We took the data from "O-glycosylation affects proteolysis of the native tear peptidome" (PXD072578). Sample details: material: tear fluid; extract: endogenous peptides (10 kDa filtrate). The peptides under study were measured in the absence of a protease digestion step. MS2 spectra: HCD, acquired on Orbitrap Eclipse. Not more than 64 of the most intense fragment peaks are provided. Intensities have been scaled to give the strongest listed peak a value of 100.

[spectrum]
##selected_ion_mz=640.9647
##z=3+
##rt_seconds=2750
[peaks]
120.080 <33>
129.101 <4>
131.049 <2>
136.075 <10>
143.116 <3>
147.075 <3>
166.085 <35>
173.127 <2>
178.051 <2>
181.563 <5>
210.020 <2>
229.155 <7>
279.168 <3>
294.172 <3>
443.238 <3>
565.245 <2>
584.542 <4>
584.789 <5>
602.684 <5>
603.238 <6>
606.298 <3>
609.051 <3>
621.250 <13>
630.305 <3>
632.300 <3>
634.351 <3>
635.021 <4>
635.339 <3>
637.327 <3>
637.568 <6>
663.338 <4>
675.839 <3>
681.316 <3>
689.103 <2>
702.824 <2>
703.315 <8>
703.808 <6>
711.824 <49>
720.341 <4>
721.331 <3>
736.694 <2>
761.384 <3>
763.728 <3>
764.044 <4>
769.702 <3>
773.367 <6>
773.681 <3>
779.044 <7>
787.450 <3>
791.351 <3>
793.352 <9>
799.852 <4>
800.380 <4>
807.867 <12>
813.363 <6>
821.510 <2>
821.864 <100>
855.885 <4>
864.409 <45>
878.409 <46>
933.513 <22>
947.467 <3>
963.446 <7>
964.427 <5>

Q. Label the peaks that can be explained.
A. y1 +F = 166.085, y2 +I = 279.168, b4 = 443.238, b5 +Y = 606.298, b6 +N = 720.341, b9 +AGD = 963.446, b13++ = 711.824, b14++ +Y = 793.352, b15++ +G = 821.864, b16++ +I = 878.409, b6-NH3 = 703.315, b7-H2O = 773.367, b13-H2O++ = 702.824, b15-NH3++ = 813.363, immonium F = 120.080, immonium Y = 136.075

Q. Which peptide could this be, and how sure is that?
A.
1) RATNYNAGDRSTDYGIF, very high

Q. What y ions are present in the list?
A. y1 and y2.

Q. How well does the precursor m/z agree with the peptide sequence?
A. The calculated m/z is 640.9660, so the error is -2.0 ppm.